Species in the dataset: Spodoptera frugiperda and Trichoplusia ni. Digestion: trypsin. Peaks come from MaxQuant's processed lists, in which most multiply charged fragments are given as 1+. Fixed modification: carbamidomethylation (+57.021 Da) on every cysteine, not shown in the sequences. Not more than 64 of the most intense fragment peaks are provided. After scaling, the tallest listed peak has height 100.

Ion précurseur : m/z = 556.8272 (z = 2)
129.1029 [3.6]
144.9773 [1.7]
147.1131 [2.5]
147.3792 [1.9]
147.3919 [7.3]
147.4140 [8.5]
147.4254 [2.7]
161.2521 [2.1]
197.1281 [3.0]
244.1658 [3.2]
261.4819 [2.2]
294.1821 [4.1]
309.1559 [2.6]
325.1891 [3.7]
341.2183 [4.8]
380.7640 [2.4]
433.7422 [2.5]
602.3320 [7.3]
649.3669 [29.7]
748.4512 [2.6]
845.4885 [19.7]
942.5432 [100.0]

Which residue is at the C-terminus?
K (lysine).

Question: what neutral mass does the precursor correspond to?
From (m/z − 1.00728) × 2 we get 1111.640 Da.

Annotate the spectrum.
147.1131 y1, 244.1658 y2, 341.2183 y3, 649.3669 y6, 325.1891 y6++, 845.4885 y8, 942.5432 y9, 129.1029 y1-H2O, 197.1281 int VP, 294.1821 int VPP, 309.1559 int PPN, 602.3320 int PPVPPN

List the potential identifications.
AVPPVPPNPPK
ID confidence: very high

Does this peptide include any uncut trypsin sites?
No.

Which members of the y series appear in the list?
y1, y2, y3, y6, y8 and y9.

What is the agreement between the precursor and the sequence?
The m/z should be 556.8268 in theory, so the error is +0.8 ppm.

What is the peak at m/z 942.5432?
The signal at m/z 942.5432 is annotated y9: the last 9 residues (PPVPPNPPK), charge 1+.